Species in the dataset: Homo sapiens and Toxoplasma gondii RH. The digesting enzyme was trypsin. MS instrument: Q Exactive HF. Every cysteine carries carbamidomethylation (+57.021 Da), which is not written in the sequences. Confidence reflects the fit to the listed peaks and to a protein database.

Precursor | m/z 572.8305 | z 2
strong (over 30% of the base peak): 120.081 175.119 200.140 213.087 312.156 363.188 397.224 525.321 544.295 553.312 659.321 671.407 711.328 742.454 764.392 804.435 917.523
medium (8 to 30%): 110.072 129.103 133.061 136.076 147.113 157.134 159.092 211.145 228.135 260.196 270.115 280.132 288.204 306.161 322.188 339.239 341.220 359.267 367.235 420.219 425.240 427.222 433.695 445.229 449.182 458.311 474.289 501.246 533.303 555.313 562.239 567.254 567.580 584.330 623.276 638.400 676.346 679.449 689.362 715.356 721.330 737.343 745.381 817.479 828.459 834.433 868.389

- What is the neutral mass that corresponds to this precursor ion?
  The neutral mass is 1143.646 Da, from (m/z − 1.00728) × 2.

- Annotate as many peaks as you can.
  {"120.081": "Imm-F", "133.061": "y1", "159.092": "Imm-W", "200.140": "a2", "228.135": "b2", "280.132": "y2", "339.239": "internal IKP", "341.220": "b3", "397.224": "internal PIW", "449.182": "y3-NH3", "525.321": "internal KPIW", "544.295": "internal PIWF", "659.321": "y5-NH3", "676.346": "y5", "679.449": "b6", "804.435": "y6", "917.523": "y7"}

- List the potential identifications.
  1. NLIKPIWFN - 99%

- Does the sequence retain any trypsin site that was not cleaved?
  It has none.

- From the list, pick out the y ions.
  y1, y2, y5, y6 and y7.

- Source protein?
  RNA helicase (BN1205_054780, V4Z364, Toxoplasma gondii), residues 1150 to 1158.